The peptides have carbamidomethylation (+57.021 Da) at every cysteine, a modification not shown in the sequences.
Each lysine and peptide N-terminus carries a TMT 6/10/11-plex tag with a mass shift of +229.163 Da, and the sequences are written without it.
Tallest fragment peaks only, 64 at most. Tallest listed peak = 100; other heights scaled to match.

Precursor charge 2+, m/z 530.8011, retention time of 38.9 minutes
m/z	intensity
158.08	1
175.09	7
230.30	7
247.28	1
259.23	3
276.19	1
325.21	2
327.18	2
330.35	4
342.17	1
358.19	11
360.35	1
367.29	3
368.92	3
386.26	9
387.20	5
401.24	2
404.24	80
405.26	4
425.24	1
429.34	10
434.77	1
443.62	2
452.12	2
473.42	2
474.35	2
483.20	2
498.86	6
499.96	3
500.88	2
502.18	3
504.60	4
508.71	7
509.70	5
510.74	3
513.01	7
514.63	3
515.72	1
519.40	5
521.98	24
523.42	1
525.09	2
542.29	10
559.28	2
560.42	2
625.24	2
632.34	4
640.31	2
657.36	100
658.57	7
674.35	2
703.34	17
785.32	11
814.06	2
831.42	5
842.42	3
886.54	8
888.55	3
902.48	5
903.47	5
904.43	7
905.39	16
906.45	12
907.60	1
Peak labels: {"y1": 175.09, "y2": 276.19, "a1": 330.35, "b1": 358.19, "y3-H2O": 386.26, "y3": 404.24, "y3 iso1": 405.26, "b2": 429.34, "y4-NH3": 502.18, "precursor-H2O²⁺": 521.98, "b3": 542.29, "y5": 632.34, "b4": 657.36, "y6": 703.34, "b5": 785.32, "b6": 886.54}
Hits:
* QALDQTR, high
Modified residues: only the fixed ones; Elemental formula: C41[13C]4H78N13[15N]O15; Theoretical neutral mass: 1059.5876 Da; Error: +0.1 ppm; Backbone bonds with an ion: 6 of 6; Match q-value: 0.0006; Neutral mass: 1059.588 Da

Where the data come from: Sampled organism(s): Paratrimastix pyriformis. The enzyme used for digestion was trypsin. Instrument: Orbitrap Fusion, CID. MS2 resolution: low (0.5 m/z tolerance).